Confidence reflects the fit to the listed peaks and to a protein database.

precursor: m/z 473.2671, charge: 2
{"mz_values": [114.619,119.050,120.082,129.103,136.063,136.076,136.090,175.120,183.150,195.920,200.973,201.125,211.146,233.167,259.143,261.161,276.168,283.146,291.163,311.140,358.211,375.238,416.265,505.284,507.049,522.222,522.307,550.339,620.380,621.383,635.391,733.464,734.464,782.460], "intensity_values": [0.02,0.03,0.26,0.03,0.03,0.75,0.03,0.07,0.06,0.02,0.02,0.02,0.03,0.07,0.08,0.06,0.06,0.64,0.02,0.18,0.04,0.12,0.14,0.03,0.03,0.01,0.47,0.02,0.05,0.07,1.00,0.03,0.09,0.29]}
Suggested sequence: YFLFVTR
Match confidence: near certain, 99%
PTMs: none | Formula: C48H68N10O10 | Mass error: +8.1 ppm | Share of listed intensity explained: 85% | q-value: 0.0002 | From protein: DNA gyrase subunit A (gyrA, A0A4P6HF42) | Order taken from the database: none
Explained peaks:
120.082  imm F
136.076  imm Y
175.120  y1+
201.125  internal VT
233.167  internal FL-CO
259.143  y2-NH3+
261.161  internal FL
276.168  y2+
283.146  a2+
311.140  b2+
358.211  y3-NH3+
375.238  y3+
505.284  y4-NH3+
522.307  y4+
635.391  y5+
782.460  y6+

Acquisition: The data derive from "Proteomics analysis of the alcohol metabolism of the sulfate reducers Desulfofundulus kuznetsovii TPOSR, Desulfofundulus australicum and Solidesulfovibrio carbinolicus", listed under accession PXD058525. Sample conditions: material: cells; genotype: wild type; treatment: electron donor: ethanol; dose: 20 mM; medium: sulfate basal medium with cobalt and vitamin B12; time: mid-exponential phase. Protease: trypsin. Peptides were fragmented with HCD and the spectra were recorded on Orbitrap Exploris 480.